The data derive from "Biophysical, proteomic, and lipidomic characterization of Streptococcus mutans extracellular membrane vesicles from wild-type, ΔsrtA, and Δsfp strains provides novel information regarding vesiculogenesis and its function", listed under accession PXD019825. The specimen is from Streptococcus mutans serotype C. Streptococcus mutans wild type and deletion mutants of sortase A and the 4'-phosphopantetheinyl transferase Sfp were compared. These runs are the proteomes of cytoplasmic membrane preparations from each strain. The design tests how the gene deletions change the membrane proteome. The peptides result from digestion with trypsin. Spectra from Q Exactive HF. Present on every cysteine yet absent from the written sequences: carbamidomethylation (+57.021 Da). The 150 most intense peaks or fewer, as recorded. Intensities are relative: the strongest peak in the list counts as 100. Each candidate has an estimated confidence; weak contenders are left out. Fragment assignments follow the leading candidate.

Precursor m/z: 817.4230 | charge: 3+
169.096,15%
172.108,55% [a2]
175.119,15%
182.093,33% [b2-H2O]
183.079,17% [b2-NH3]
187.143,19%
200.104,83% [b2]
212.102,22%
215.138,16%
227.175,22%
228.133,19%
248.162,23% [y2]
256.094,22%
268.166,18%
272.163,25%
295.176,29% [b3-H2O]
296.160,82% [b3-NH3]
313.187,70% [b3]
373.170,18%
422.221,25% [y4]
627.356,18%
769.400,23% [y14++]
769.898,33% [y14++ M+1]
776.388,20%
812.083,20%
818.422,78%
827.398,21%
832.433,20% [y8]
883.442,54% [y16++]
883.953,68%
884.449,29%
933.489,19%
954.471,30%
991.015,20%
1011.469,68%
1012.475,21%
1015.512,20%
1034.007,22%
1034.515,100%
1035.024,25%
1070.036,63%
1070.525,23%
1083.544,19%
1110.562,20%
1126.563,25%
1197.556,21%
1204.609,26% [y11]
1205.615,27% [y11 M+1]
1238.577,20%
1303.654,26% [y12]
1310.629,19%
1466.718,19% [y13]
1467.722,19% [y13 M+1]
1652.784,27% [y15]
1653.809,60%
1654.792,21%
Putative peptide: QALASNVIDAYVSERPEALSSTK via the M+1 peak - less likely, 15%; or QALASN[Deamidated]VIDAYVSERPEALSSTK - less likely, 15%
Neutral mass: 2449.247 Da (M+1 peak)